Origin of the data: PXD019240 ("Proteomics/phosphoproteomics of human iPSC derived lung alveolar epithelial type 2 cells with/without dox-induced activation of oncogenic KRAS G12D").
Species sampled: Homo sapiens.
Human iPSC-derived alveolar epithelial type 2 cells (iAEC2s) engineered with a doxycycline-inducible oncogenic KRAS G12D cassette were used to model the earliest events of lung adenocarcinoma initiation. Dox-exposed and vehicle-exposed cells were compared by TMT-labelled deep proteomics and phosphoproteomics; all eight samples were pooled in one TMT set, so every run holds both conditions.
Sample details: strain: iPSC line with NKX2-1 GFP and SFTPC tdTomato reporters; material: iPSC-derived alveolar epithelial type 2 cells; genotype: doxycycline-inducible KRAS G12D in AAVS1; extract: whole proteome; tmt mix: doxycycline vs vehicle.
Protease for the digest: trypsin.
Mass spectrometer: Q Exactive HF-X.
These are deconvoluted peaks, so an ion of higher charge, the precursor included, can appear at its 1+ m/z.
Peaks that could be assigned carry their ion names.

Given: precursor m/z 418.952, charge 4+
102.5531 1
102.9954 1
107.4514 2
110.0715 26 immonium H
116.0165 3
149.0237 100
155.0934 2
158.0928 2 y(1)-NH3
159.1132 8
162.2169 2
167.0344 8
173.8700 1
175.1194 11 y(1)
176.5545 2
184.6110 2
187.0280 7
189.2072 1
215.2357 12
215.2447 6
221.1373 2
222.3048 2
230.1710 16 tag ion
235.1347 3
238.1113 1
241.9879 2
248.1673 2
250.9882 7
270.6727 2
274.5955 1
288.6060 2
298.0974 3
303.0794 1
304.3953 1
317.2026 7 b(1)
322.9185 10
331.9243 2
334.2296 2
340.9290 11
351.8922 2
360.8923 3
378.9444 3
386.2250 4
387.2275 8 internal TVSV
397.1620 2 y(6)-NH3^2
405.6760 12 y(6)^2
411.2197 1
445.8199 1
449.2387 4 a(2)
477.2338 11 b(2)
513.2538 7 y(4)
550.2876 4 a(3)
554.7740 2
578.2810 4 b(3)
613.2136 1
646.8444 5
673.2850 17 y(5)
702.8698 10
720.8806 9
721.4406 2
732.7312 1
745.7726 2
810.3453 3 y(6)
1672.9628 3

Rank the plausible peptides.
(+229.16)-SC(+57.02)TVSVHC(+57.02)SNHR (99%)

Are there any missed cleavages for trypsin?
No.

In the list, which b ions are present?
b1, b2 and b3.